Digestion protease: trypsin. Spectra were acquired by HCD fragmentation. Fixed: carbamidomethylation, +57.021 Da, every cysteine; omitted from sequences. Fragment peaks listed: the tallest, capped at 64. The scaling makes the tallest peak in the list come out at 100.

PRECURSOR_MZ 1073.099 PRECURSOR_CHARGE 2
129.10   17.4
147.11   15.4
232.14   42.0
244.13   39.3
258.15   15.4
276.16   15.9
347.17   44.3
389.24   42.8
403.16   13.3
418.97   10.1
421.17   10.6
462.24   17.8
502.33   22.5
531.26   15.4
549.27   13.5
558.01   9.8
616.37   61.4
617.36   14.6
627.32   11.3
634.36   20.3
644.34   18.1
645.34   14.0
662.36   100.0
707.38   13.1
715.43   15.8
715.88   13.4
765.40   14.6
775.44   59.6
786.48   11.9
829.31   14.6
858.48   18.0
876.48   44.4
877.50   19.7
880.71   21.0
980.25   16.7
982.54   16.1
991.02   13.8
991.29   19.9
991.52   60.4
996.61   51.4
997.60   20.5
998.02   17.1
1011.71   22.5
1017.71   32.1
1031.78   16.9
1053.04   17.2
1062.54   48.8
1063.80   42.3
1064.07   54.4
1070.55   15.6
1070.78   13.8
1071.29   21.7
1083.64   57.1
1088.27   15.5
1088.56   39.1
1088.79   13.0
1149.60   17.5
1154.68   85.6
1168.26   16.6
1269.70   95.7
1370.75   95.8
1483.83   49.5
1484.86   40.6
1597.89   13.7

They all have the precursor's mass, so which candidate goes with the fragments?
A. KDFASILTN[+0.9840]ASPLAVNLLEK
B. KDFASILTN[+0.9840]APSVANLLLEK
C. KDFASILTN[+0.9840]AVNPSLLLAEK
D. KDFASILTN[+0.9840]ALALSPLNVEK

Candidate A.

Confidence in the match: secure, 99%
Annotated peaks: 662.36 (b6+); 1370.75 (y13+); 1269.70 (y12+); 1154.68 (y11+); 616.37 (y5+); 991.52 (b9+); 775.44 (b7+); 1083.64 (y10+); 1064.07 (precursor-H2O++); 996.61 (y9+); 1483.83 (y14+); 1062.54 (b10+); 876.48 (b8+); 389.24 (y3+); 244.13 (b2+); 502.33 (y4+); 634.36 (a6+); 644.34 (b6-H2O+); 858.48 (b8-H2O+); 462.24 (b4+); 1149.60 (b11+); 129.10 (y1-H2O+); 276.16 (y2+); 715.43 (y6+); 531.26 (b5-H2O+); 147.11 (y1+); 258.15 (y2-H2O+); 765.40 (b15++); 645.34 (b6-NH3+); 991.02 (b19-H2O++); 549.27 (b5+); 715.88 (b14++); 707.38 (b14-NH3++); 786.48 (y7+); 421.17 (internal DFAS)